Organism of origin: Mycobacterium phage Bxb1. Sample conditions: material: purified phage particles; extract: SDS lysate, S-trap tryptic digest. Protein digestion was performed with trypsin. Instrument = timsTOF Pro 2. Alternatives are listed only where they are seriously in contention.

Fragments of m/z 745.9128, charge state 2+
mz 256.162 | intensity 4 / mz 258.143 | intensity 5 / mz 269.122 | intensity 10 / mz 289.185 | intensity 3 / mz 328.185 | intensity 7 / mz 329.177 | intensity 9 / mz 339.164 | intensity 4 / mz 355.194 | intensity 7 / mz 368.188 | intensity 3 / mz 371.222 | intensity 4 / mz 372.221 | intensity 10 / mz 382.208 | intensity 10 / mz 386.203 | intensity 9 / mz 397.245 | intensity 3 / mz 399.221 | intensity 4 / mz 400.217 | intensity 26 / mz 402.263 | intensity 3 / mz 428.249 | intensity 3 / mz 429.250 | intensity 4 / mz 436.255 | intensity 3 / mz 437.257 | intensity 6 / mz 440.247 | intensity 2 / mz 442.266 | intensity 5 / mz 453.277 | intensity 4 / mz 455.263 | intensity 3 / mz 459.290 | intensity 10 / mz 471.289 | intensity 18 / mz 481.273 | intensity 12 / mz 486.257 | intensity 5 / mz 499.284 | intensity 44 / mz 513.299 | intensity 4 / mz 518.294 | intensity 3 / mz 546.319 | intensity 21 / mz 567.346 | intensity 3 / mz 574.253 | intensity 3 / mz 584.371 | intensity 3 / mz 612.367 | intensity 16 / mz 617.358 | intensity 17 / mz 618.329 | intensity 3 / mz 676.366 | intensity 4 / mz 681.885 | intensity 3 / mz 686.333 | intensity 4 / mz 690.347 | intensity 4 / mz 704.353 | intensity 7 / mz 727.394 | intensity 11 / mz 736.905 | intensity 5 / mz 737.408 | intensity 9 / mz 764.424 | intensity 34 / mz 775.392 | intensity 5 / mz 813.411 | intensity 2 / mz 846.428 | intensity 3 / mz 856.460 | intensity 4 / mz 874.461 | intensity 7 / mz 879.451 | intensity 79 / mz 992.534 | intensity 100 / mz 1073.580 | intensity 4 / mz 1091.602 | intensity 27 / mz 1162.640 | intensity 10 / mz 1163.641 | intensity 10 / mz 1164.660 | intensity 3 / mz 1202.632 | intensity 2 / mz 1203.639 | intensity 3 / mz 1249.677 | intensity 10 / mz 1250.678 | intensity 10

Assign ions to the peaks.
289.19 y3 | 459.29 y5 | 546.32 y6 | 617.36 y7 | 764.42 y8 | 879.45 y9 | 992.53 y10 | 1091.60 y11 | 1162.64 y12 | 1249.68 y13 | 681.89 y14(2+) | 329.18 b4 | 400.22 b5 | 499.28 b6 | 612.37 b7 | 727.39 b8 | 874.46 b9 | 1202.63 b13 | 442.27 y5-NH3 | 382.21 b5-H2O | 481.27 b6-H2O | 372.22 a5 | 471.29 a6 | 584.37 a7 | 736.91 precursor-H2O(2+) | 256.16 internal IAA | 258.14 internal GLS | 328.19 internal VLD | 399.22 internal AVLD | 737.41 precursor-H2O(2+) iso1 | 1163.64 y12 iso1 | 1203.64 b13 iso1 | 1250.68 y13 iso1

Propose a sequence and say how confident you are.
{"AGLSAVLDFASGIAAK": "99%"}

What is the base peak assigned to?
For m/z 992.534, the assignment is y10: the last 10 residues (LDFASGIAAK), charge 1+.